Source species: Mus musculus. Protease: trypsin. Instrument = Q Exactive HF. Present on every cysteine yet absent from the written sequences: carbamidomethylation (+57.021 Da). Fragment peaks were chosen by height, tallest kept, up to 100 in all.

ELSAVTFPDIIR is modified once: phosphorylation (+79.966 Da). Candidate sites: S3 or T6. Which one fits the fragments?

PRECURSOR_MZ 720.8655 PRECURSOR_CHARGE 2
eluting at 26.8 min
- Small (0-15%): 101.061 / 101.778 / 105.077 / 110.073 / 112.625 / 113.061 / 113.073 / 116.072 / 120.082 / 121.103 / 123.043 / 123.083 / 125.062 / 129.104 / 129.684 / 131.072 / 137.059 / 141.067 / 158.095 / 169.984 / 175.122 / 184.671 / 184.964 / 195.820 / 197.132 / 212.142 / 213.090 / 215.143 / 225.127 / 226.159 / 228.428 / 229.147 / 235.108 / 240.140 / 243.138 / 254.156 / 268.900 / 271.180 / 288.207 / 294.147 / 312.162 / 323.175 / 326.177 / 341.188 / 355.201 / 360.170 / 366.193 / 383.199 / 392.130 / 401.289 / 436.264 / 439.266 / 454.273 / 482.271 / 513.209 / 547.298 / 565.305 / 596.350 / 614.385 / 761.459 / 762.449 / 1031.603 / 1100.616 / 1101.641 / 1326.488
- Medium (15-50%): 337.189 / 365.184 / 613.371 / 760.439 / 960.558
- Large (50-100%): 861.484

The modification resides on S3; written in full, ELS(ph)AVTFPDIIR. The signal assigned to y7+ at 861.484, y8+ at 960.558 and y9+ at 1031.603 is compatible with S3 and not with T6.

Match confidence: 99%
Labelled peaks:
861.484,y7+
613.371,y5+
760.439,y6+
960.558,y8+
401.289,y3+
120.082,F immonium
215.143,a2+
175.122,y1+
1031.603,y9+
383.199,b4-H3PO4+
482.271,b5-H3PO4+
1100.616,y10-H3PO4+
596.350,y5-NH3+
225.127,b2-H2O+
312.162,b3-H3PO4+
392.130,b3-H2O+
158.095,y1-NH3+
288.207,y2+
213.090,internal PD
271.180,y2-NH3+
243.138,b2+